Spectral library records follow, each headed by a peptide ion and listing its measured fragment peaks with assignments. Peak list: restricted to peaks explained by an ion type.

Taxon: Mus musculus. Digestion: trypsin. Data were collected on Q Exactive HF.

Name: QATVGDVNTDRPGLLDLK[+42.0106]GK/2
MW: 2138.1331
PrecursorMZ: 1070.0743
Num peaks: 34
155.082 14 internal-PG
172.108 13 a2
200.103 34 b2
204.134 42 y2
272.123 12 internal-VGD
283.140 43 b3-H2O
284.125 10 b3-NH3
284.197 11 internal-LK[+42.0106]
301.151 30 b3
374.239 61 y3
382.208 16 b4-H2O
383.193 21 b4-NH3
487.323 59 y4
554.257 20 b6-H2O
555.246 11 b6-NH3
602.347 19 y5
784.447 31 y14^2
870.472 15 y16^2
919.996 12 y17^2
970.524 21 y18^2
982.600 24 y9
1061.070 32 parent-H2O^2
1061.565 100 parent-NH3^2
1138.693 29 y10
1140.532 10 b11-NH3
1157.551 11 b11
1354.762 12 y12
1468.818 25 y13
1567.880 21 y14
1635.804 22 b16-NH3
1652.829 18 b16
1653.843 20 b16+i
1739.931 44 y16
1765.927 17 b17
How sure: 99%

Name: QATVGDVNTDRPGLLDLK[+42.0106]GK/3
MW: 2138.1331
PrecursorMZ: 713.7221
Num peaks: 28
147.113 10 y1
155.081 29 internal-PG
172.108 26 a2
182.092 35 b2-H2O
183.077 16 b2-NH3
186.124 14 y2-H2O
200.103 26 b2
204.134 53 y2
272.123 12 internal-VGD
283.139 32 b3-H2O
284.122 24 b3-NH3
301.150 12 b3
374.239 43 y3
383.192 10 b4-NH3
487.323 42 y4
554.253 13 b6-H2O
569.851 19 y10^2
602.348 14 y5
677.888 10 y12^2
707.714 44 parent-H2O^3
734.908 28 y13^2
784.443 45 y14^2
817.911 16 b16-H2O^2
841.957 17 y15^2
861.959 11 y16-NH3^2
870.467 100 y16^2
920.001 23 y17^2
970.526 30 y18^2
How sure: 99%